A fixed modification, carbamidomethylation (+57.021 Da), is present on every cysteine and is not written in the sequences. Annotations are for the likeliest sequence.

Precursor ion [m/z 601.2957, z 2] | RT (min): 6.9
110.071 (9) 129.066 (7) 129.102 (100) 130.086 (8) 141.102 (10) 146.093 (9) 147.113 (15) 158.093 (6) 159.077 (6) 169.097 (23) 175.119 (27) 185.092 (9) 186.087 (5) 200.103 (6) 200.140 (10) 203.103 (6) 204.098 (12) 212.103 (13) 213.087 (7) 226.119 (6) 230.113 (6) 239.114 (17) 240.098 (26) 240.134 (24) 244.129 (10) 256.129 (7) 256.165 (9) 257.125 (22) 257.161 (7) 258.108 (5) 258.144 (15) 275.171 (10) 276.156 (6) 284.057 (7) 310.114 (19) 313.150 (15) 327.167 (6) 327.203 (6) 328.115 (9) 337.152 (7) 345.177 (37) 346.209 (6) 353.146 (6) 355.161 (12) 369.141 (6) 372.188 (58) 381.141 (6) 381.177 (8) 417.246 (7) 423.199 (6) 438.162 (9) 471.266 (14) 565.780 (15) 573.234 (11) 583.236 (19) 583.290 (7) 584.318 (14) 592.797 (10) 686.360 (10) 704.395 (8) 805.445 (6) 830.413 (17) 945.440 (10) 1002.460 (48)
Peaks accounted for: y1 +R (175.119); y5 (471.266); y7 +SQ (686.360); y9 +GS (830.413); y10 +N(deam) (945.440); y11 +G (1002.460); y12++ +K (565.780); b2 +AK (200.140); b3 +G (257.161); b4 +N(deam) (372.188); y1-NH3 (158.093); b3-NH3 (240.134); b4-NH3 (355.161); internal-GAA (200.103); internal-PGA (226.119); internal-SQP (313.150)
Peptide: AKGN(deam)GSSQPGAAR (90%)
Calculated monoisotopic mass: 1200.5847 Da; Mass error: -6.5 ppm; Intensity explained: 33%; Bond coverage: 7 of 12; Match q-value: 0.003; Protein match: Ras-related protein Rab-21 (RAB21, Q17R06); Residues: 187-199; Species: Bos taurus; Neutral mass: 1200.577 Da; Stretches of unproven order: G5-S6, S7-Q8, P9-A12

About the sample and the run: The sample is from Bos taurus. Sample conditions: material: rod outer segment membranes. The protease here was trypsin. For these measurements the instrument was Orbitrap Exploris 480 and fragmentation was done by HCD.